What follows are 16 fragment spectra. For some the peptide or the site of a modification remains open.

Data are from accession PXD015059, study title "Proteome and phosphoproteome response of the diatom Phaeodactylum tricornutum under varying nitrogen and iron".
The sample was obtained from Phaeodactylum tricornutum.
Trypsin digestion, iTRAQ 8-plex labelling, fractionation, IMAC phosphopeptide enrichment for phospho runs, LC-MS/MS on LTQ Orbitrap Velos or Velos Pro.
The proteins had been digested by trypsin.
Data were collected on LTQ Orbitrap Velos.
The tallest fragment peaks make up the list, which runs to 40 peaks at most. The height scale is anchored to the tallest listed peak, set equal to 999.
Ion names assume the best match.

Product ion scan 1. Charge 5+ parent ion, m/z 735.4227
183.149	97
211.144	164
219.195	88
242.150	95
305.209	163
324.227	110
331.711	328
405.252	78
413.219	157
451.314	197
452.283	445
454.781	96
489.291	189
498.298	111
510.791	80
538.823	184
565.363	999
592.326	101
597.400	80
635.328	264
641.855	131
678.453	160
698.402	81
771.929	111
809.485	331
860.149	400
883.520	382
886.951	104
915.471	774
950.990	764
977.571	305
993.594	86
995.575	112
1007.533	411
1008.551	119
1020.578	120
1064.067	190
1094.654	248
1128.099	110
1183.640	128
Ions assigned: 451.314: y1, 883.520: y5, 1020.578: y6, 510.791: y6++, 1183.640: y7, 592.326: y7++, 641.855: y8++, 698.402: y9++, 771.929: y10++, 886.951: y12++, 915.471: y13++, 950.990: y14++, 1007.533: y15++, 1064.067: y16++, 1128.099: y17++, 860.149: y20+++, 452.283: b1, 565.363: b2, 809.485: b4, 995.575: b6, 1094.654: b7, 977.571: b6-H2O, 183.149: int. LP-CO, 211.144: int. LP, 242.150: int. LQ, 324.227: int. PLL, 678.453: int. PLLQII
Top candidate: [iTRAQ8plex]-FLPFVSVPLLQIIAGDDFLVYHPFTSK[iTRAQ8plex] via the M+1 peak, probability 98%
PTMs: an iTRAQ 8-plex tag on the N-terminus and an iTRAQ 8-plex tag on K27
Calculated mass: 3671.0628 Da
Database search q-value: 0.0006
Source protein: AB hydrolase-1 domain-containing protein (PTTT1_LOCUS53046, A0A8J9TZQ8)
Measured neutral mass: 3672.077 Da (M+1 peak)
Order not fixed by the main ion series: P3-F4, V5-S6, P8-L10, P23-S26

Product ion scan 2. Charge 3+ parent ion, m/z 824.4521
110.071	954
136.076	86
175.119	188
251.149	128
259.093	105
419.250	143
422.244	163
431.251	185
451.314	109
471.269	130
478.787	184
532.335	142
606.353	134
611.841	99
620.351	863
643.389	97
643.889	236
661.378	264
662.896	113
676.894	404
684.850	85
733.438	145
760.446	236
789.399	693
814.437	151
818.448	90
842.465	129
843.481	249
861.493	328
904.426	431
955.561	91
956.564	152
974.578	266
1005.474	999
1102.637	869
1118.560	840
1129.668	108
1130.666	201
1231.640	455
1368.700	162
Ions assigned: 175.119: y1, 471.269: y4, 789.399: y7, 904.426: y8, 1005.474: y9, 1118.560: y10, 1231.640: y11, 1368.700: y12, 684.850: y12++, 419.250: b1, 532.335: b2, 661.378: b3, 760.446: b4, 861.493: b5, 974.578: b6, 1102.637: b7, 620.351: b8++, 676.894: b9++, 733.438: b10++, 843.481: b5-H2O, 956.564: b6-H2O, 611.841: b8-NH3++, 818.448: parent-NH3+++, 251.149: int. HL, 110.071: Imm-H
Top candidate: [iTRAQ8plex]-NIEVTIQHLITN[Deamidated]GFNPQAR via the M+1 peak, probability 90%
PTMs: an iTRAQ 8-plex tag on the N-terminus and deamidation on N12
Calculated mass: 2469.3283 Da
Measured neutral mass: 2470.334 Da (M+1 peak)
Order not fixed by the main ion series: G13-N15, P16-A18

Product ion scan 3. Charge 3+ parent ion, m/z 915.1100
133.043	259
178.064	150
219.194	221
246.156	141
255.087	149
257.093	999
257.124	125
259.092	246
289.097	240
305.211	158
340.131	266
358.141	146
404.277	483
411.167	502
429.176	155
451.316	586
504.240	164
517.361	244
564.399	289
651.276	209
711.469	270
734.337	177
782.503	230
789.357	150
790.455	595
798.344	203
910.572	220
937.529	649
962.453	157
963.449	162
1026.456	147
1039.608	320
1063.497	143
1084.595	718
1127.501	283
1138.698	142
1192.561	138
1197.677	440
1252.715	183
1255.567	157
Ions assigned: 246.156: y2, 504.240: y4, 651.276: y5, 798.344: y6, 1026.456: y8, 1127.501: y9, 1255.567: y10, 404.277: b1, 517.361: b2, 790.455: b5, 937.529: b6, 1084.595: b7, 1197.677: b8, 962.453: y8-CH4SO, 1063.497: y9-CH4SO, 133.043: Imm-C(cam), 305.211: cleaved tag, 963.449: y8-CH4SO isotope
Top candidate: [iTRAQ8plex]-VLGTDFFLC[Carbamidomethyl]QQTDLFM[Oxidation]EEAR via the M+3 peak, probability 80%; alternatively [iTRAQ8plex]-VLGTDFFLC[Carbamidomethyl]Q[Deamidated]QTDLFM[Oxidation]EEAR via the M+2 peak, probability 15%
Deamidation and a 13C precursor both add about 1 Da.
Source protein: PCI domain-containing protein (PTTT1_LOCUS39585, A0A8J9SDG5)
Measured neutral mass: 2742.308 Da (M+3 peak)

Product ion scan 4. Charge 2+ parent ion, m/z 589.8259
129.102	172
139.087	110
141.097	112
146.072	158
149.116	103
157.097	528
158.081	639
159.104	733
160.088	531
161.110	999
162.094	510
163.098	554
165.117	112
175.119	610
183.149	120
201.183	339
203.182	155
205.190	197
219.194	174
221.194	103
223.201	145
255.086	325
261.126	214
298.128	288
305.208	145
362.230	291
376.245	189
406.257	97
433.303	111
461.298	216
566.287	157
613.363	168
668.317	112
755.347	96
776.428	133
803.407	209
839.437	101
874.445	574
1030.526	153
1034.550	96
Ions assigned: 175.119: y1, 613.363: y5, 803.407: y7, 376.245: b1, 566.287: b3, 776.428: b5
Top candidate: [iTRAQ8plex]-ASCPIVER, probability 55%
Measured neutral mass: 1177.637 Da

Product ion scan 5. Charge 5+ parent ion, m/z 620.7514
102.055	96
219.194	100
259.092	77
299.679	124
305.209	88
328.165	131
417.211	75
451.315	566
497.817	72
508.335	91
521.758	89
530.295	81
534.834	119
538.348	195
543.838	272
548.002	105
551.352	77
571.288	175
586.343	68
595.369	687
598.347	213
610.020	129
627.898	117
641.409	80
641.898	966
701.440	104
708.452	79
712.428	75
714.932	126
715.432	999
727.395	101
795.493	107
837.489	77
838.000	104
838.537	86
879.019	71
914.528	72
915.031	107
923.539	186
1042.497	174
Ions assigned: 451.315: y1, 598.347: y2, 299.679: y2++, 727.395: y3, 1042.497: y6, 521.758: y6++, 571.288: y7++, 543.838: b4++, 641.898: b6++, 715.432: b7++, 837.489: b9++, 923.539: b11++, 534.834: b4-H2O++, 879.019: b10-H2O++, 914.528: b11-H2O++, 915.031: b11-NH3++, 259.092: int. Q[Deamidated]E, 417.211: int. PFTA, 530.295: int. PFTAI, 102.055: Imm-E, 305.209: cleaved tag
Top candidate: [iTRAQ8plex]-K[iTRAQ8plex]FTTPVFPFTAIVGQ[Deamidated]EEM[Oxidation]K[iTRAQ8plex], probability 90%; alternatively [iTRAQ8plex]-K[iTRAQ8plex]FTTPVFPFTAIVGQEEM[Oxidation]K[iTRAQ8plex] via the M+1 peak, probability 5%
Deamidation and a 13C precursor both add about 1 Da.
PTMs: an iTRAQ 8-plex tag on the N-terminus, an iTRAQ 8-plex tag on K1, deamidation on Q15, oxidation on M18 and an iTRAQ 8-plex tag on K19
Calculated mass: 3098.7130 Da
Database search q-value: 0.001
Source protein: Mg-protoporphyrin IX chelatase (chlI, A0A6B9XTZ5)
Measured neutral mass: 3098.721 Da
Order not fixed by the main ion series: K1-T4, P5-V6, P8-F9, T10-A11, G14-E16

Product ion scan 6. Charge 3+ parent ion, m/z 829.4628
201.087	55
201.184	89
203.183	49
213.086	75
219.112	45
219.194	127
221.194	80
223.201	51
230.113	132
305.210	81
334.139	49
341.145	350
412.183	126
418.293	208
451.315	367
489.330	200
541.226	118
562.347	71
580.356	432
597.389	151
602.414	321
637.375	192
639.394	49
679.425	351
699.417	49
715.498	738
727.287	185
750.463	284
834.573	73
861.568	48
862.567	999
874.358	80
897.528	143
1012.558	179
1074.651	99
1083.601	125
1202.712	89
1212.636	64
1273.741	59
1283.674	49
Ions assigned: 451.315: y1, 580.356: y2, 679.425: y3, 750.463: y4, 897.528: y5, 1012.558: y6, 1083.601: y7, 1212.636: y8, 1283.674: y9, 418.293: b1, 489.330: b2, 602.414: b3, 715.498: b4, 862.567: b5, 1074.651: b7, 1202.712: b8, 1273.741: b9, 562.347: y2-H2O, 834.573: a5, 201.087: int. AE, 213.086: int. PD, 219.112: int. FA, 334.139: int. ADF, 341.145: int. PDQ, 412.183: int. PDQA, 541.226: int. PDQAE, 305.210: cleaved tag
Top candidate: [iTRAQ8plex]-IALLFPDQAEADFAVEK[iTRAQ8plex] via the M+1 peak, probability 99%
PTMs: an iTRAQ 8-plex tag on the N-terminus and an iTRAQ 8-plex tag on K17
Calculated mass: 2484.3726 Da
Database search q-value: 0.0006
Source protein: DUF1995 domain-containing protein (PHATR_44212, B5Y5Q7)
Measured neutral mass: 2485.367 Da (M+1 peak)
Order not fixed by the main ion series: P6-D7

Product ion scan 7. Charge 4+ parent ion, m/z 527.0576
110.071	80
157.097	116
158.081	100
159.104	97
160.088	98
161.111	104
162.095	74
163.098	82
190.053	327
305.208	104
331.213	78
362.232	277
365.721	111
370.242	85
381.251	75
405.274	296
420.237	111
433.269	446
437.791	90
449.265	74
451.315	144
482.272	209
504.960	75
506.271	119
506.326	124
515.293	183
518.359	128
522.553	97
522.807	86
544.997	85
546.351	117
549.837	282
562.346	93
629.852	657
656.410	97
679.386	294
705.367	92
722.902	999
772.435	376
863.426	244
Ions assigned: no assignments
Top candidate: no confident match
Measured neutral mass: 2104.201 Da

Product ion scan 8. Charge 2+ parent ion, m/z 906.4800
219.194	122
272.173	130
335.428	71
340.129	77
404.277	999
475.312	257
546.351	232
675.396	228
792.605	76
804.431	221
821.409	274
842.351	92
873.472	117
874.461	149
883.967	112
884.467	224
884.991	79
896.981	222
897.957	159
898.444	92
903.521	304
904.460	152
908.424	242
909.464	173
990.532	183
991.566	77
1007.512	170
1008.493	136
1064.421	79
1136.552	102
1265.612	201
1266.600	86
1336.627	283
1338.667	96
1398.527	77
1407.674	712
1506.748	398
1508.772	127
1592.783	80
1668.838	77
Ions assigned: 272.173: y2, 821.409: y7, 908.424: y8, 1007.512: y9, 1136.552: y10, 1265.612: y11, 1336.627: y12, 1407.674: y13, 404.277: b1, 475.312: b2, 546.351: b3, 675.396: b4, 804.431: b5, 903.521: b6, 990.532: b7, 896.981: parent-H2O++
Top candidate: [iTRAQ8plex]-VAAEEVSPSYTTPR via the M+1 peak, probability 99%
PTMs: an iTRAQ 8-plex tag on the N-terminus
Calculated mass: 1809.9415 Da
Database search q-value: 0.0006
Source protein: Uncharacterized protein (PHATRDRAFT_42911, B7FQ00)
Measured neutral mass: 1810.945 Da (M+1 peak)
Order not fixed by the main ion series: P8-T12, P13-R14

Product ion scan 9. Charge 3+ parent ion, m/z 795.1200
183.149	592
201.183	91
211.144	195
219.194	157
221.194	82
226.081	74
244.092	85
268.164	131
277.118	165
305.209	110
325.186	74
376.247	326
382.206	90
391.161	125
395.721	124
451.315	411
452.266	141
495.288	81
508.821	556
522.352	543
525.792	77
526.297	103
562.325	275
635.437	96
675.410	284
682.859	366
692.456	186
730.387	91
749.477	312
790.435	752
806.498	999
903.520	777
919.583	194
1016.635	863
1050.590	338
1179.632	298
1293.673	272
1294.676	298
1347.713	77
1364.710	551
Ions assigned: 451.315: y1, 522.352: y2, 635.437: y3, 692.456: y4, 749.477: y5, 806.498: y6, 919.583: y7, 1016.635: y8, 508.821: y8++, 376.247: b1, 562.325: b2, 675.410: b3, 790.435: b4, 903.520: b5, 1050.590: b6, 1179.632: b7, 1293.673: b8, 1364.710: b9, 183.149: int. PI-CO, 211.144: int. PI, 226.081: int. EN-H2O, 244.092: int. EN, 268.164: int. PIG, 277.118: int. FE, 325.186: int. PIGG, 382.206: int. PIGGG, 391.161: int. FEN, 495.288: int. PIGGGL, 305.209: cleaved tag, 1294.676: b8 isotope
Top candidate: [iTRAQ8plex]-AWIDLFENAPIGGGLAK[iTRAQ8plex] via the M+3 peak, probability 99%
PTMs: an iTRAQ 8-plex tag on the N-terminus and an iTRAQ 8-plex tag on K17
Calculated mass: 2379.3412 Da
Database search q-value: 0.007
Source protein: Phosphoadenosine phosphosulphate reductase domain-containing protein (PHATR_25956, B5Y5U1)
Measured neutral mass: 2382.338 Da (M+3 peak)
Order not fixed by the main ion series: none

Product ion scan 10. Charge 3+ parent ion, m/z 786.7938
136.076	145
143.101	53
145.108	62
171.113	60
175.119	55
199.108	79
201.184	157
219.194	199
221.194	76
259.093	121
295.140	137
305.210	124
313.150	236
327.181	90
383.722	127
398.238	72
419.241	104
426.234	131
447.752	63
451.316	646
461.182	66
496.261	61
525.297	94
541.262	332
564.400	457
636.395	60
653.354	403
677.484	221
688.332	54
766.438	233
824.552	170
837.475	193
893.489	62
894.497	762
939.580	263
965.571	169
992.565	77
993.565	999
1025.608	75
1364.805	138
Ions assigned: 451.316: y1, 564.400: y2, 677.484: y3, 824.552: y4, 939.580: y5, 1364.805: y9, 525.297: b2, 653.354: b3, 766.438: b4, 837.475: b5, 894.497: b6, 993.565: b7, 965.571: a7, 171.113: int. PT-CO, 199.108: int. PT, 295.140: int. PTN-H2O, 313.150: int. PTN, 426.234: int. PTNI, 541.262: int. PTNID, 688.332: int. PTNIDF, 136.076: Imm-Y, 305.210: cleaved tag
Top candidate: [iTRAQ8plex]-GYQIAGVPTNIDFLIK[iTRAQ8plex] via the M+1 peak, probability 98%
PTMs: an iTRAQ 8-plex tag on the N-terminus and an iTRAQ 8-plex tag on K16
Calculated mass: 2356.3616 Da
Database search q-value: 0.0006
Source protein: Biotin carboxylase (PTTT1_LOCUS44121, A0A8J9SUM0)
Measured neutral mass: 2357.360 Da (M+1 peak)
Order not fixed by the main ion series: G1-Y2, P8-I11

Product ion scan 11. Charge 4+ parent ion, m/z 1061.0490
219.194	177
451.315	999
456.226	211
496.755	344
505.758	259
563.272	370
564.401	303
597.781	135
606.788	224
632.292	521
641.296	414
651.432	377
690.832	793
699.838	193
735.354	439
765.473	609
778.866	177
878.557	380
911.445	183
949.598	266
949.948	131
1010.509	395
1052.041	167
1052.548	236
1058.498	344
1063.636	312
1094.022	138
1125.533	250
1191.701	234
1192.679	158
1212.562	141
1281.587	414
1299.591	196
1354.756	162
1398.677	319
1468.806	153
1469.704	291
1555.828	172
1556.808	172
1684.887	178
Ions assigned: 451.315: y1, 564.401: y2, 651.432: y3, 765.473: y4, 878.557: y5, 949.598: y6, 1063.636: y7, 1191.701: y8, 1354.756: y9, 1468.806: y10, 1555.828: y11, 911.445: b6, 1010.509: b7, 1125.533: b8, 1212.562: b9, 1299.591: b10, 1398.677: b11, 1469.704: b12, 1281.587: b10-H2O
Top candidate: [iTRAQ8plex]-GVM[Oxidation]SDTVDSSVASSSSVQAAIASVQSNYQNALNSIK[iTRAQ8plex] via the M+1 peak, probability 90%
PTMs: an iTRAQ 8-plex tag on the N-terminus, oxidation on M3 and an iTRAQ 8-plex tag on K36
Calculated mass: 4239.1426 Da
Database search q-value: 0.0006
Source protein: SAP domain-containing protein (PHATRDRAFT_43037, B7FQE7)
Measured neutral mass: 4240.167 Da (M+1 peak)
Order not fixed by the main ion series: G1-T6, S13-Q25

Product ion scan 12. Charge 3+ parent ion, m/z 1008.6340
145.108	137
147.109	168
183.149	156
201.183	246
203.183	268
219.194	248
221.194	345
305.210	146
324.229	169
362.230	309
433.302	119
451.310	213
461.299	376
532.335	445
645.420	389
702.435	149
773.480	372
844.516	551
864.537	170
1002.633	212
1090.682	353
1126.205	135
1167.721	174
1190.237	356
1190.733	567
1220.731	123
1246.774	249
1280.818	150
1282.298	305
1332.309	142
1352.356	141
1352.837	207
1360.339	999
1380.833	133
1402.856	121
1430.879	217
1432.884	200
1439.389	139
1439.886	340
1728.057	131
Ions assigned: 451.310: y1, 1220.731: y9, 1090.682: y18++, 1126.205: y19++, 1190.237: y21++, 1246.774: y22++, 1282.298: y23++, 362.230: b1, 461.299: b2, 532.335: b3, 645.420: b4, 702.435: b5, 773.480: b6, 844.516: b7, 1167.721: b10, 1280.818: b11, 324.229: y3-H2O++, 433.302: a2, 1002.633: parent-H2O+++, 305.210: cleaved tag, 1190.733: y21++ isotope
Top candidate: [iTRAQ8plex]-GVALGAAPLLLP[Oxidation]LLALGAGRDVLTK[iTRAQ8plex], probability 25%; alternatively [iTRAQ8plex]-GVALGAAP[Oxidation]LLLPLLALGAGRDVLTK[iTRAQ8plex], probability 10%
The peaks do not settle the modification site.
Measured neutral mass: 3022.880 Da

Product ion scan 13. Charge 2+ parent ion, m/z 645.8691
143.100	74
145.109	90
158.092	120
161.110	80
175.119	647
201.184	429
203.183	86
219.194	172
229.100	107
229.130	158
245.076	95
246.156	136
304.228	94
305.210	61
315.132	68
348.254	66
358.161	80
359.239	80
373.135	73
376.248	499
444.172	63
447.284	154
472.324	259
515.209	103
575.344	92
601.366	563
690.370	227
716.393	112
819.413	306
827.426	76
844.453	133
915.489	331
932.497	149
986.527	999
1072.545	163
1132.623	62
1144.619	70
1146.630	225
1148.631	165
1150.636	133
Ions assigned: 175.119: y1, 246.156: y2, 359.239: y3, 472.324: y4, 601.366: y5, 716.393: y6, 844.453: y7, 915.489: y8, 376.248: b1, 447.284: b2, 575.344: b3, 690.370: b4, 819.413: b5, 932.497: b6, 158.092: y1-NH3, 229.130: y2-NH3, 827.426: y7-NH3, 348.254: a1, 245.076: int. DQ[Deamidated], 315.132: int. AQD, 358.161: int. DQ[Deamidated]L, 373.135: int. QDQ[Deamidated], 444.172: int. AQDQ[Deamidated], 305.210: cleaved tag
Top candidate: [iTRAQ8plex]-AAQDQ[Deamidated]LLAR, probability 99%
PTMs: an iTRAQ 8-plex tag on the N-terminus and deamidation on Q5
Calculated mass: 1289.7246 Da
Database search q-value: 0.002
Source protein: Fructose-bisphosphate aldolase (PTTT1_LOCUS32961, A0A8J9TRB0)
Measured neutral mass: 1289.724 Da
Order not fixed by the main ion series: none

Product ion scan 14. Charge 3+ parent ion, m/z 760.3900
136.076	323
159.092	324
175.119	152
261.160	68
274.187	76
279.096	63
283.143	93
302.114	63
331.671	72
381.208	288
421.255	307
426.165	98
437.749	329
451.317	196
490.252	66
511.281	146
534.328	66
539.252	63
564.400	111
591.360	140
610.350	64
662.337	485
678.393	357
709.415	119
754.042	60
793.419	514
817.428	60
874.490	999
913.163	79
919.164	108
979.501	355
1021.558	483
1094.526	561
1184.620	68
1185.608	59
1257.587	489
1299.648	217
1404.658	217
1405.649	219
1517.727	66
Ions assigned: 175.119: y1, 274.187: y2, 421.255: y3, 591.360: y5, 678.393: y6, 793.419: y7, 979.501: y8, 490.252: y8++, 1094.526: y9, 1257.587: y10, 1404.658: y11, 1517.727: y12, 662.337: b5, 874.490: b7, 1021.558: b8, 1184.620: b9, 1299.648: b10, 539.252: y9-NH3++, 754.042: parent-H2O+++, 261.160: int. LF, 279.096: int. YD, 302.114: int. DW, 426.165: int. FYD, 136.076: Imm-Y, 159.092: Imm-W
Top candidate: [iTRAQ8plex]-GGDGAVLFYDWDSGIFVR via the M+1 peak, probability 99%
PTMs: an iTRAQ 8-plex tag on the N-terminus
Calculated mass: 2277.1373 Da
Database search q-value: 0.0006
Source protein: Coatomer subunit beta' (COPbeta2, B7FZS9)
Measured neutral mass: 2278.148 Da (M+1 peak)
Order not fixed by the main ion series: G1-A5, G14-I15

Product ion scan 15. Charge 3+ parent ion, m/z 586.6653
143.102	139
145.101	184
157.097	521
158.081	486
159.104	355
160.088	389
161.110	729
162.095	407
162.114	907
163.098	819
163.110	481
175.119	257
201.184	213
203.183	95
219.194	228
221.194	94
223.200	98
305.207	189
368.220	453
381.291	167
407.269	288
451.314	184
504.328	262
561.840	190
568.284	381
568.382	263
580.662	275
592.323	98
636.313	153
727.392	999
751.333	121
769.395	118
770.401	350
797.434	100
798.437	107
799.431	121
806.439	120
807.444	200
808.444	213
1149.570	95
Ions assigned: 175.119: y1, 504.328: y6++, 561.840: y7++, 636.313: b3, 751.333: b4, 592.323: b5++, 580.662: parent-H2O+++
Top candidate: [iTRAQ8plex]-SEDDK[iTRAQ8plex]LTVSR, probability 75%
Measured neutral mass: 1756.974 Da

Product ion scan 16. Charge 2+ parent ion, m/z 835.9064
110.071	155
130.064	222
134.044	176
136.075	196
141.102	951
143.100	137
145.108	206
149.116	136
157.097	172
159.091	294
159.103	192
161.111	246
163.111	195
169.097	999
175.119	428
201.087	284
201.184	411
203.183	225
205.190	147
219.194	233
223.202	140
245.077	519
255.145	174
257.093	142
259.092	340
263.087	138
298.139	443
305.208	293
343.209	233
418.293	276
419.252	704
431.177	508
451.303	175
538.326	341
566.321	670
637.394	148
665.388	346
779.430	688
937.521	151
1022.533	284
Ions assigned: 134.044: y1, 263.087: y2, 431.177: y4, 419.252: b1, 566.321: b2, 665.388: b3, 779.430: b4, 1022.533: b6, 245.077: y2-H2O, 538.326: a2, 637.394: a3, 298.139: int. PAE, 159.091: Imm-W
Top candidate: [iTRAQ8plex]-NFVNWGFAPAED, probability 99%
PTMs: an iTRAQ 8-plex tag on the N-terminus
Calculated mass: 1669.8043 Da
Source protein: Aminotransferase (PHATRDRAFT_45701, B7FYK5)
Measured neutral mass: 1669.798 Da
Order not fixed by the main ion series: W5-G6, F7-A8, P9-A10